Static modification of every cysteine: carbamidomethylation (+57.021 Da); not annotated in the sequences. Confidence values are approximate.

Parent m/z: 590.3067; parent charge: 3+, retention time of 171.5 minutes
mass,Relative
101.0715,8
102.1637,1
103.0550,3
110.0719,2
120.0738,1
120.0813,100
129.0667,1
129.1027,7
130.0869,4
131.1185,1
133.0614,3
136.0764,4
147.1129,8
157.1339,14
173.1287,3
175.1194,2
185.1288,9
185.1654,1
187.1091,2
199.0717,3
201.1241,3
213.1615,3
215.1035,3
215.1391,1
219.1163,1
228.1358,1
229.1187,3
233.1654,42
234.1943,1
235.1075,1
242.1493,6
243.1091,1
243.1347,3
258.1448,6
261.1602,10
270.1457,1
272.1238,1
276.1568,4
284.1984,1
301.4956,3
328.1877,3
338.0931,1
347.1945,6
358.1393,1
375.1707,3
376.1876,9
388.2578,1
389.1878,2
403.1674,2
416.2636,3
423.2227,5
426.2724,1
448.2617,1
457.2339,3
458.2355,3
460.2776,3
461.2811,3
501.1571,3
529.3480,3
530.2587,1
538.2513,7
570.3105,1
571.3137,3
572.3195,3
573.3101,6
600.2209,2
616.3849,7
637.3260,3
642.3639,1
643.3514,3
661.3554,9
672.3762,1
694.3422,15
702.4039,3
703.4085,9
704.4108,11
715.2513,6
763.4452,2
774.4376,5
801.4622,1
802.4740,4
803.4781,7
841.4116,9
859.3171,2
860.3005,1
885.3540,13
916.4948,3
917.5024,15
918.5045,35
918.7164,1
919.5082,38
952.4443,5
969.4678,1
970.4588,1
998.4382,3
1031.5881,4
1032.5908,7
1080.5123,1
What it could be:
#1 ALLQM(ox)VQQFGVDFEK - fairly confident
Formula: C80H125N19O24S
Theoretical neutral mass: 1767.8866 Da
Error: +6.6 ppm
Residues the ladder does not order: A1-L2, L3-Q4
Peak assignments: 120.0813 = imm(F); 694.3422 = y6; 157.1339 = a2; 841.4116 = y7; 185.1288 = b2; 147.1129 = y1; 101.0715 = imm(Q); 538.2513 = y4; 129.1027 = y1-18; 573.3101 = b5; 258.1448 = y2-18; 952.4443 = y8-17; 423.2227 = y3; 276.1568 = y2; 130.0869 = y1-17; 637.3260 = y5; 375.1707 = internal-QM(ox)V; 389.1878 = internal-LQM(ox); 672.3762 = b6; 272.1238 = internal-GVD; 969.4678 = y8; 426.2724 = b4

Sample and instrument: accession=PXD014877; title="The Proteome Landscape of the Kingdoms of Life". Conditions of this sample: organism: Gallus gallus; fraction: high-pH fraction 7. For digestion, trypsin was used. Fragmentation by HCD; spectra measured on Q Exactive.